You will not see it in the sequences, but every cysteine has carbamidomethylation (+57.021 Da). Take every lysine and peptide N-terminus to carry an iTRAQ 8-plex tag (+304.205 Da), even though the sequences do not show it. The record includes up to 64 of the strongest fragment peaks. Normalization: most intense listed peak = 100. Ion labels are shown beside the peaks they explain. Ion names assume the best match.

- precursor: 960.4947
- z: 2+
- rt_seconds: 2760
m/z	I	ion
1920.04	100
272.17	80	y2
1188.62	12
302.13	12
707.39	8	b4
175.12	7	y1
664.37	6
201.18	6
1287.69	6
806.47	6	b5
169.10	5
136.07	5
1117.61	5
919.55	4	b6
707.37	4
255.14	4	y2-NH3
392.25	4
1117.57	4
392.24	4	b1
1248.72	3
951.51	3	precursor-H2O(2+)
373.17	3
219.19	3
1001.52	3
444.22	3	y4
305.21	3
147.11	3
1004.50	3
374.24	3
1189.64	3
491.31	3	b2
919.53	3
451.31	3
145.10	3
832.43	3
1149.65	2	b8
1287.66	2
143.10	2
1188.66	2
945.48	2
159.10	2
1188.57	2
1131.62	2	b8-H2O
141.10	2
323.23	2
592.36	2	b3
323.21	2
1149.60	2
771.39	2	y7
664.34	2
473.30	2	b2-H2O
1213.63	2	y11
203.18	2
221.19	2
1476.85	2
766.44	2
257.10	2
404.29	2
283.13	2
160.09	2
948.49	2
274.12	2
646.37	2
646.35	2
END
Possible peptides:
1. SVTDVITEVVEGDPR, probability 99%
PTMs: only the fixed ones; Intensity explained: 35%; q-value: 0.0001; Observed mass: 1918.975 Da

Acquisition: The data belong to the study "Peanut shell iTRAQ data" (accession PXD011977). The sample analysed here came from Arachis hypogaea. iTRAQ-labelled peptides pooled, fractionated by high-pH (pH 9.8) reversed-phase HPLC on a Prominence system, fractions analysed on a TripleTOF 5600. Recorded for this sample: run type: fraction series; material: shell; extract: high-pH reversed-phase peptide fraction; itraq channels: mixed treatment conditions. Enzymatic digestion was performed using trypsin. Spectrometer: TripleTOF 5600.